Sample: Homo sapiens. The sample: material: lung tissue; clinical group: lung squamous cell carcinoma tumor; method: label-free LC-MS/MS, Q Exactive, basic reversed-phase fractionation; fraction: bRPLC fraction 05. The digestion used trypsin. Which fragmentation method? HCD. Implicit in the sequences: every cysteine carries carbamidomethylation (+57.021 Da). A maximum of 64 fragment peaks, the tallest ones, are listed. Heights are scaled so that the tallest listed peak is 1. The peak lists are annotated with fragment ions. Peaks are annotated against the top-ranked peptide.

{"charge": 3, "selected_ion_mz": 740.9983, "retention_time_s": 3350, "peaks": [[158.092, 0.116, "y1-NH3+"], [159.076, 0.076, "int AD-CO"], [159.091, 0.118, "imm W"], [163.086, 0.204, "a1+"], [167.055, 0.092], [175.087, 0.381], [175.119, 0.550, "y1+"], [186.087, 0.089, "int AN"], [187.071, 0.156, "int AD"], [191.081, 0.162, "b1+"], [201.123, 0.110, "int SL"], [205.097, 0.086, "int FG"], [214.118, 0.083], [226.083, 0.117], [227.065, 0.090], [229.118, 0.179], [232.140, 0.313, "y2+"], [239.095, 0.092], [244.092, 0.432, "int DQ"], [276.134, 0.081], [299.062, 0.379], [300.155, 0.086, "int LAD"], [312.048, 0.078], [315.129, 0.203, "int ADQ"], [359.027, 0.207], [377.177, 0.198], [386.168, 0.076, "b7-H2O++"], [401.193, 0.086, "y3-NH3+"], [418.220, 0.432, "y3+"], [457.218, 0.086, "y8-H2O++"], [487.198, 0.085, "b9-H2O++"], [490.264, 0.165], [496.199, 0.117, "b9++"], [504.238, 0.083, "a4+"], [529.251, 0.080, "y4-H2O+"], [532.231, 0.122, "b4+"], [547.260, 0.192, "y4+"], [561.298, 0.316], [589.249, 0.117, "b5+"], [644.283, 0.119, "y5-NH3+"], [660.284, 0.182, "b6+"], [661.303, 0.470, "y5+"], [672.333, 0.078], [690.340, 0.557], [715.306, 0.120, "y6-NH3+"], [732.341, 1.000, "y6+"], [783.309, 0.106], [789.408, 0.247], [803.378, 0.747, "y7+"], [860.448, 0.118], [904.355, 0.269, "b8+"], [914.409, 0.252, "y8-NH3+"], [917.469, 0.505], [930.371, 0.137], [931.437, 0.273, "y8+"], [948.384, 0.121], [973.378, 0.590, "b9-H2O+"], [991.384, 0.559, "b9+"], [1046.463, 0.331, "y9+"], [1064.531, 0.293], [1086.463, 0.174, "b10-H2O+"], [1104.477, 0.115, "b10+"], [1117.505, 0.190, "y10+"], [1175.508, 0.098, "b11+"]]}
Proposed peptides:
  [+43.0058]-FFGHGAEDSLADQAANEWGR, probability 0.99
Modified residues: carbamylation on the N-terminus; Elemental formula: C96H133N29O33; Calculated monoisotopic mass: 2219.9621 Da; Mass error: +5.0 ppm; Explained intensity: 68%